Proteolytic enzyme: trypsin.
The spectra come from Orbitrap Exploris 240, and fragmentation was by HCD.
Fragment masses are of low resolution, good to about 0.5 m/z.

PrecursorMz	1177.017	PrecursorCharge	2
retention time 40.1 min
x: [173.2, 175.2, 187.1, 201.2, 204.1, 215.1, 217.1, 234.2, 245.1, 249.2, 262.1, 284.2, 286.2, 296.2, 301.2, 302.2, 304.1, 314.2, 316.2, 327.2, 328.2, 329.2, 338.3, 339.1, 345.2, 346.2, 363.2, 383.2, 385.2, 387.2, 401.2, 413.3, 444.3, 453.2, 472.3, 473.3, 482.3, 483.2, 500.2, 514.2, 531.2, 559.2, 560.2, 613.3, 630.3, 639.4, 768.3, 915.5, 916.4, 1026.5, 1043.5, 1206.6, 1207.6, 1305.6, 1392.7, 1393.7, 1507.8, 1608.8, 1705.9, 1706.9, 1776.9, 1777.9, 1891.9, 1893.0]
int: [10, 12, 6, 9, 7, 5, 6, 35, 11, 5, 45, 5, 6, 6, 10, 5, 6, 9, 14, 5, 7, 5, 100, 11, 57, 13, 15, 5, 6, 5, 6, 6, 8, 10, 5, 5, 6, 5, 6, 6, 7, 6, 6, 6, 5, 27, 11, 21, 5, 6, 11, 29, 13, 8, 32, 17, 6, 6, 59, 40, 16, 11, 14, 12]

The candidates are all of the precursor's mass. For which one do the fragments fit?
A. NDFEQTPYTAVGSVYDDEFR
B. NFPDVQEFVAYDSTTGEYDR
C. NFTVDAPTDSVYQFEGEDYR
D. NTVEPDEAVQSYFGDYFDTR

C fits best. The counts of b and y ions that match are 1 for A, 6 for B, 17 for C and 2 for D.

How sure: confident, 99%
Assignments:
  338.3 y2
  1705.9 y14
  345.2 b3-18
  262.1 b2
  1706.9 y14+i
  234.2 a2
  1392.7 y11
  1206.6 y9
  639.4 y5
  915.5 y7
  1393.7 y11+i
  1776.9 y15
  363.2 b3
  1891.9 y16
  1207.6 y9+i
  1893.0 y16+i
  175.2 y1
  1777.9 y15+i
  1043.5 y8
  768.3 y6
  245.1 b2-17
  453.2 y3
  444.3 b4-18
  1305.6 y10
  1608.8 y13
  560.2 b5-17
  1507.8 y12
  559.2 b5-18
  1026.5 y8-17
  916.4 y7+i
  630.3 b6-18